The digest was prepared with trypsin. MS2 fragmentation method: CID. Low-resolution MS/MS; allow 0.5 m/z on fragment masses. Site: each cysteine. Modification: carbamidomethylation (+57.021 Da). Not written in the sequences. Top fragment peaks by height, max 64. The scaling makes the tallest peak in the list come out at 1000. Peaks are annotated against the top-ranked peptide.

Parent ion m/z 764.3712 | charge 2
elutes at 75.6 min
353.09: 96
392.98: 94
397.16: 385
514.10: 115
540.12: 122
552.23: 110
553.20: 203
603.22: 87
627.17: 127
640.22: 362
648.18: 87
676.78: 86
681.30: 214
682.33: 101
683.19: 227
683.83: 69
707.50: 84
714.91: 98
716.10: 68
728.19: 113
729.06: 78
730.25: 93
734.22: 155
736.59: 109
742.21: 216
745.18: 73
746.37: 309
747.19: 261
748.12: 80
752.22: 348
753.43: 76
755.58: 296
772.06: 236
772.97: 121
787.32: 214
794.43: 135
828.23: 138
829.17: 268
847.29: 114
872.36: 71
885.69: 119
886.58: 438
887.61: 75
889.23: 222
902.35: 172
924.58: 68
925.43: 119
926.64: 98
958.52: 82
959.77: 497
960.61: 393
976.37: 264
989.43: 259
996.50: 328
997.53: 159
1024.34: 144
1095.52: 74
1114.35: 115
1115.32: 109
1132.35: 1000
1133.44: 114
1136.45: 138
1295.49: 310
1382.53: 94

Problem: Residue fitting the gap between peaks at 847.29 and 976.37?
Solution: It works out to 129.08, which fits glutamate (E) (residue mass 129.04).

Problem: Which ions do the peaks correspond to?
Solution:
y4 552.23
y5 +E 681.30
y6 +I 794.43
y7 +M 925.43
y8 +A 996.50
y9 +V 1095.52
b6 603.22
b7 +M 734.22
b8 +I 847.29
b9 +E 976.37
b5-H2O 514.10
b9-H2O 958.52
p-H2O^2 755.58
y5 iso1 682.33
y8 iso1 997.53

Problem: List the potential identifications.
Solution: SDETVAMIETYLR
Match confidence: very high, 99%

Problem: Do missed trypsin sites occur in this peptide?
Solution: It has none.

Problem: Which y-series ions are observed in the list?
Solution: y4, y5, y6, y7, y8 and y9.

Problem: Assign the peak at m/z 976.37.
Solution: At m/z 976.37 the ion is b9, which denotes the first 9 residues (SDETVAMIE), charge 1+.